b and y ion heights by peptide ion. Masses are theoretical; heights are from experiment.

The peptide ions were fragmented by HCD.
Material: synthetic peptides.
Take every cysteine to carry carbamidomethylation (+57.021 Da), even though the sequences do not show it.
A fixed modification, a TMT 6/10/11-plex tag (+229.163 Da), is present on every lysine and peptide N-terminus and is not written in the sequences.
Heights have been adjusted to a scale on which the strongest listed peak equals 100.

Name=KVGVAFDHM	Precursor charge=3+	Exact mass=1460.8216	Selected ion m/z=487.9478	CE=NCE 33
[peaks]
588.363, 100.0 [b7++]
457.315, 19.0 [b5++]
287.117, 14.0 [y2]
421.797, 10.0 [b4++]
530.850, 10.0 [b6++]
150.058, 4.0 [y1]
294.218, 4.0 [b1++]
372.263, 4.0 [b3++]
343.752, 3.0 [b2++]
402.144, 2.0 [y3]
656.893, 2.0 [b8++]
END

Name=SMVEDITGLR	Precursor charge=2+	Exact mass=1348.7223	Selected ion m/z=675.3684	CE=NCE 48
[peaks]
791.381, 100.0 [b5]
175.119, 94.0 [y1]
559.356, 75.0 [y5]
448.243, 58.0 [b2]
317.202, 51.0 [b1]
547.311, 39.0 [b3]
676.354, 25.0 [b4]
446.272, 14.0 [y4]
345.224, 13.0 [y3]
674.383, 13.0 [y6]
288.203, 10.0 [y2]
904.465, 5.0 [b6]
803.426, 4.0 [y7]
902.494, 4.0 [y8]
1033.535, 4.0 [y9]
1005.512, 2.0 [b7]
1062.534, 1.0 [b8]
END

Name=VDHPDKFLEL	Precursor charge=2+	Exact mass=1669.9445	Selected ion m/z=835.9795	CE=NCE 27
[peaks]
444.266, 100.0 [b2]
770.432, 82.0 [b9++]
1227.693, 55.0 [y8]
705.911, 43.0 [b8++]
878.555, 36.0 [y5]
793.404, 35.0 [b5]
581.324, 34.0 [b3]
1090.635, 31.0 [y7]
649.369, 17.0 [b7++]
329.239, 13.0 [b1]
575.835, 11.0 [b6++]
614.350, 8.0 [y8++]
1342.720, 7.0 [y9]
993.582, 6.0 [y6]
671.864, 4.0 [y9++]
END

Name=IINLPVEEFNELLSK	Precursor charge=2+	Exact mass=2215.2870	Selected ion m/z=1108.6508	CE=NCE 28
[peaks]
683.465, 100.0 [b4]
1533.836, 77.0 [y11]
570.381, 47.0 [b3]
343.254, 35.0 [b1]
456.338, 25.0 [b2]
576.392, 20.0 [y3]
463.308, 19.0 [y2]
376.276, 16.0 [y1]
1008.629, 14.0 [b7]
1079.630, 14.0 [y7]
689.476, 11.0 [y4]
767.422, 11.0 [y11++]
1208.672, 11.0 [y8]
1646.920, 10.0 [y12]
1337.715, 9.0 [y9]
818.518, 8.0 [y5]
END

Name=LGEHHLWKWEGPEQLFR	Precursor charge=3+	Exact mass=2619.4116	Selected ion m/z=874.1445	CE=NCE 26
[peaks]
846.447, 100.0 [y7]
666.377, 71.4 [b4]
730.432, 57.1 [b8++]
1161.569, 57.1 [y9]
175.119, 42.8 [y1]
529.318, 42.8 [b3]
803.436, 42.8 [b5]
852.957, 42.8 [y11++]
887.993, 42.8 [b10++]
916.520, 42.8 [b6]
343.254, 28.6 [b1]
402.222, 28.6 [b5++]
563.330, 28.6 [y4]
759.917, 28.6 [y10++]
823.472, 28.6 [b9++]
909.499, 28.6 [y12++]
975.489, 28.6 [y8]
978.028, 28.6 [y13++]
1046.557, 28.6 [y14++]
1139.590, 28.6 [y16++]
1223.657, 28.6 [b16++]
400.276, 14.3 [b2]
789.425, 14.3 [y6]
1029.552, 14.3 [b13++]
1093.581, 14.3 [b14++]
1518.827, 14.3 [y10]
1704.906, 14.3 [y11]
END

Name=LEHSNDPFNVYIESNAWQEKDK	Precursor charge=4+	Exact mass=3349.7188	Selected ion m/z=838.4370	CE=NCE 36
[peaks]
463.232, 100.0 [b6++]
925.458, 78.6 [b6]
642.315, 65.7 [b9++]
985.025, 54.3 [y12++]
846.951, 50.0 [y10++]
903.494, 44.3 [y11++]
782.430, 42.8 [y9++]
376.276, 37.1 [y1]
691.849, 35.7 [b10++]
511.759, 24.3 [b7++]
472.297, 22.9 [b2]
585.293, 21.4 [b8++]
609.356, 21.4 [b3]
810.431, 17.1 [b5]
646.374, 15.7 [y6++]
681.893, 14.3 [y7++]
738.914, 11.4 [y8++]
1105.662, 11.4 [y5]
405.719, 10.0 [b5++]
848.561, 10.0 [y3]
553.335, 8.6 [y5++]
1034.559, 8.6 [y13++]
1291.741, 8.6 [y6]
305.182, 7.1 [b3++]
343.254, 7.1 [b1]
696.388, 7.1 [b4]
1091.581, 7.1 [y14++]
348.698, 5.7 [b4++]
491.303, 5.7 [y2]
1169.579, 5.7 [b8]
424.784, 4.3 [y3++]
489.305, 4.3 [y4++]
1283.622, 4.3 [b9]
1563.853, 4.3 [y9]
809.430, 2.9 [y16+++]
1213.641, 2.9 [y16++]
1476.821, 2.9 [y8]
1692.896, 2.9 [y10]
END

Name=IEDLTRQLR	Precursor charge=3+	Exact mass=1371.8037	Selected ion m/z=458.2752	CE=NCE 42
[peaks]
587.324, 100.0 [b3]
175.119, 57.0 [y1]
343.254, 36.0 [b1]
472.297, 36.0 [b2]
393.751, 28.0 [y6++]
416.262, 22.0 [y3]
288.203, 13.0 [y2]
700.408, 9.0 [b4]
479.282, 7.0 [b6++]
451.264, 4.0 [y7++]
515.786, 4.0 [y8++]
286.685, 3.0 [y4++]
337.209, 3.0 [y5++]
801.456, 3.0 [b5]
543.311, 1.0 [b7++]
END

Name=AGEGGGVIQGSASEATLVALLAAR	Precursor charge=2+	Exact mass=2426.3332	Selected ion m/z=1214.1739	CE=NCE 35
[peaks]
757.404, 100.0 [b7]
1429.801, 95.0 [y15]
870.488, 80.0 [b8]
1557.859, 77.0 [y16]
998.547, 66.0 [b9]
487.271, 57.0 [b3]
1670.944, 55.0 [y17]
658.336, 45.0 [b6]
301.207, 35.0 [b1]
614.398, 29.0 [y6]
1941.076, 29.0 [y21]
175.119, 28.0 [y1]
1285.747, 22.0 [y13]
1142.600, 21.0 [b11]
601.314, 19.0 [b5]
1372.779, 18.0 [y14]
713.467, 17.0 [y7]
1055.568, 17.0 [b10]
544.293, 16.0 [b4]
317.193, 15.0 [y3]
430.277, 15.0 [y4]
543.361, 15.0 [y5]
358.229, 14.0 [b2]
1884.986, 14.0 [b19]
1500.749, 13.0 [b15]
826.551, 12.0 [y8]
1127.678, 12.0 [y11]
1601.797, 12.0 [b16]
1827.033, 12.0 [y19]
927.599, 11.0 [y9]
1300.669, 11.0 [b13]
1813.949, 11.0 [b18]
1884.055, 11.0 [y20]
246.156, 10.0 [y2]
1714.881, 8.0 [b17]
1770.012, 7.0 [y18]
1998.071, 5.0 [b20]
END